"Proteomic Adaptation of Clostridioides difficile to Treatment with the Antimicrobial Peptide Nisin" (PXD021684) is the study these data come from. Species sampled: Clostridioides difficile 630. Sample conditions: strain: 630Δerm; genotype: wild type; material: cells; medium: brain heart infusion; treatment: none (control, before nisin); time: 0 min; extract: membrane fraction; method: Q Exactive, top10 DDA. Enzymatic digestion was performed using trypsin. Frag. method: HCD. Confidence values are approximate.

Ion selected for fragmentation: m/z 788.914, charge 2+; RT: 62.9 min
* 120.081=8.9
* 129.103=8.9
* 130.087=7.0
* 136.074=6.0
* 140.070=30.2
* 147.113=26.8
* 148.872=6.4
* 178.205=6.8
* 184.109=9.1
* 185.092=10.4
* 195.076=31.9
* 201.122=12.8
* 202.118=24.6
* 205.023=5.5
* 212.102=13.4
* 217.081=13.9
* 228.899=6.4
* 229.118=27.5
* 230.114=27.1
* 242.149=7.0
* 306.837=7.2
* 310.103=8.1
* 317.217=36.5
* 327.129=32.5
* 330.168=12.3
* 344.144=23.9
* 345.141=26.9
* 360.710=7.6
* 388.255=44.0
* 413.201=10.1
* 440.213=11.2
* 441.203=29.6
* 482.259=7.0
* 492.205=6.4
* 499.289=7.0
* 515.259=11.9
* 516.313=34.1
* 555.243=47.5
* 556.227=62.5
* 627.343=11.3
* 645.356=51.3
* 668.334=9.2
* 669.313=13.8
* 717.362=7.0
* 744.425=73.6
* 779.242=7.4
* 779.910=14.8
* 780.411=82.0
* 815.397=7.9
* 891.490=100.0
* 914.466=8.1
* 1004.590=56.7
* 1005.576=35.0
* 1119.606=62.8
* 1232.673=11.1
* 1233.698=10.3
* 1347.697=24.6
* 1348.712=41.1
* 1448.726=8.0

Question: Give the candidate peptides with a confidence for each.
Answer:
#1 QTDLDLFVEQAGLK (0.99)

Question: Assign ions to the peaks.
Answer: 891.490 = y8 | 744.425 = y7 | 1119.606 = y10 | 556.227 = b5-NH3 | 645.356 = y6 | 555.243 = b5-H2O | 388.255 = y4 | 317.217 = y3 | 516.313 = y5 | 327.129 = b3-H2O | 441.203 = b4-NH3 | 229.118 = DL internal | 230.114 = b2 | 345.141 = b3 | 147.113 = y1 | 202.118 = a2 | 344.144 = DLD internal | 779.910 = prec-H2O 2+ | 217.081 = TD internal | 669.313 = b6-NH3 | 212.102 = b2-H2O | 201.122 = DL-CO internal | 330.168 = TDL internal | 627.343 = y6-H2O | 440.213 = b4-H2O | 1232.673 = y11 | 120.081 = imm. F | 129.103 = y1-H2O | 914.466 = b8-H2O | 815.397 = b7-H2O | 242.149 = AGL internal | 499.289 = y5-NH3 | 130.087 = y1-NH3

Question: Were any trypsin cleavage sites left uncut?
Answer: It has none.

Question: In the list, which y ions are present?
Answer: y1, y3, y4, y5, y6, y7, y8, y10 and y11.